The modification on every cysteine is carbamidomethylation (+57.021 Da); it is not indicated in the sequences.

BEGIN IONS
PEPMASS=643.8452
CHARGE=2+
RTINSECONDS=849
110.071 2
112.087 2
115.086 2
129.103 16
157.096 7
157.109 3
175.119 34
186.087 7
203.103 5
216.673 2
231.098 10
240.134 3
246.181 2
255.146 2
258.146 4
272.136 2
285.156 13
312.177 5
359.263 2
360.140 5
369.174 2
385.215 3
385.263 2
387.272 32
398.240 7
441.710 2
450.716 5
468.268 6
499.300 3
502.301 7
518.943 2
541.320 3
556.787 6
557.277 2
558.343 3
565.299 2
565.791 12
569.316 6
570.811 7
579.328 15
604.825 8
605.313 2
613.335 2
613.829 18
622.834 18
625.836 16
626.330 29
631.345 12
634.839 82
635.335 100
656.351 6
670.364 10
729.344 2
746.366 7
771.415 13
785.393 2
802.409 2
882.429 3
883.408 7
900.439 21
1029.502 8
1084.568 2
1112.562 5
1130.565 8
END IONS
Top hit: EVRRDEDLVR (firm, 99%)
Elemental formula: C52H91N19O19
Explained intensity: 55%
Taxon: Frankia alni
Neutral mass: 1285.676 Da
Stretches of unproven order: V2-R3, L8-V9
Interpreted peaks: 112.087 imm(R-NH3) | 157.109 y1-H2O | 175.119 y1 | 272.136 internal-RD | 385.215 b3 | 387.272 y3 | 441.710 b7-H2O(2+) | 450.716 b7(2+) | 502.301 y4 | 541.320 b4 | 556.787 b9(2+) | 557.277 internal-RRDE | 570.811 y9-NH3(2+) | 579.328 y9(2+) | 613.335 y5-H2O | 631.345 y5 | 634.839 precursor-H2O(2+) | 635.335 precursor-NH3(2+) | 656.351 b5 | 729.344 y6-NH3 | 746.366 y6 | 785.393 b6 | 883.408 b7-NH3 | 1084.568 a9 | 1112.562 b9
Another precursor seems to contribute: GVTEETTTGVHR (2+), giving 157.096 b2 | 258.146 b3 | 312.177 y2 | 468.268 y4 | 569.316 y5 | 670.364 y6 | 771.415 y7 | 1029.502 y9

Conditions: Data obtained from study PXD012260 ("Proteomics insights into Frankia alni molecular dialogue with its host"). Derived from Frankia alni ACN14a. Sample conditions: strain: ACN14a. Protease: trypsin. The peptides were measured on Q Exactive.